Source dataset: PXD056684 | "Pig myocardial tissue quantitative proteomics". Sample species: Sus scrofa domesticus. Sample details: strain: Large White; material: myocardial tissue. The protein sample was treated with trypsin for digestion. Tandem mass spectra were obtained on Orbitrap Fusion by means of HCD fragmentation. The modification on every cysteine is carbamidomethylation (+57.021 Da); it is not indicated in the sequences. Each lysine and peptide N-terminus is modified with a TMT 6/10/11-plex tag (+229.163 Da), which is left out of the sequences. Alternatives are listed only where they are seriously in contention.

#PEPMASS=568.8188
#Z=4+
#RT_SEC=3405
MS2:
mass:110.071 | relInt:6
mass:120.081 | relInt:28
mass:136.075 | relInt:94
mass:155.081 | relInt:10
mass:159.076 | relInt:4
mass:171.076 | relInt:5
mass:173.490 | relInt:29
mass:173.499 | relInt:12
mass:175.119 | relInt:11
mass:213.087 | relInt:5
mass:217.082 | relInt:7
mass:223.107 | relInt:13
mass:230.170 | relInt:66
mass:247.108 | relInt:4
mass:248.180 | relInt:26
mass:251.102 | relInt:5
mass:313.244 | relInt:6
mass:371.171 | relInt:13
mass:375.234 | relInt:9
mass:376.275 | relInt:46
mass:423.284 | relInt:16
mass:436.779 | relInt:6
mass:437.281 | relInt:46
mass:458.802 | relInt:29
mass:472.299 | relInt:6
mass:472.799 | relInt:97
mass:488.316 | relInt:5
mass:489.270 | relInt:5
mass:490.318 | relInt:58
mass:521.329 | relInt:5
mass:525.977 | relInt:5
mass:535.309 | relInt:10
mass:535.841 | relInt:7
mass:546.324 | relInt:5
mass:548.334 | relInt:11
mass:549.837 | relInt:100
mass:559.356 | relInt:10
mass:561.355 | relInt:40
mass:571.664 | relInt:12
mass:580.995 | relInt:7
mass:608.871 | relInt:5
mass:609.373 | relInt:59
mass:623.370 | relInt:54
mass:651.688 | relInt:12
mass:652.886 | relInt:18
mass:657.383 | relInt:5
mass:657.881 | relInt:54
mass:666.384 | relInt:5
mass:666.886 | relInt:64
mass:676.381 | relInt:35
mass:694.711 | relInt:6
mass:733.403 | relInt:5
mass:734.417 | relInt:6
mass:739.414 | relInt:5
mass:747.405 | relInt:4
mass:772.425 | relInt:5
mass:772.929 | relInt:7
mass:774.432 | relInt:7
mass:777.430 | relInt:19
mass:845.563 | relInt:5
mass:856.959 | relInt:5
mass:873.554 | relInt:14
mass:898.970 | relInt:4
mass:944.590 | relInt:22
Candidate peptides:
  KTGQAPGFSYTDANK: high, 99%
Mods: only the fixed ones
Molecular formula: C93[13C]12H165N22[15N]3O30
Calculated monoisotopic mass: 2271.2468 Da
Precursor error: -0.3 ppm
Intensity explained: 68%
Bonds covered: 11 of 14
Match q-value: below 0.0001
Residues the ladder does not order: K1-Q4
Marked peaks: 120.081 = immonium F | 136.075 = immonium Y | 155.081 = int(PG) | 159.076 = int(TG) | 217.082 = int(TD) | 223.107 = int(SY-CO) | 230.170 = tag ion | 251.102 = int(SY) | 376.275 = y1 | 437.281 = b4++ | 472.799 = b5++ | 490.318 = y2 | 521.329 = b6++ | 549.837 = b7++ | 561.355 = y3 | 623.370 = b8++ | 657.881 = b9-H2O++ | 666.886 = b9++ | 676.381 = y4 | 739.414 = b10-H2O++ | 777.430 = y5 | 845.563 = a4 | 873.554 = b4 | 944.590 = b5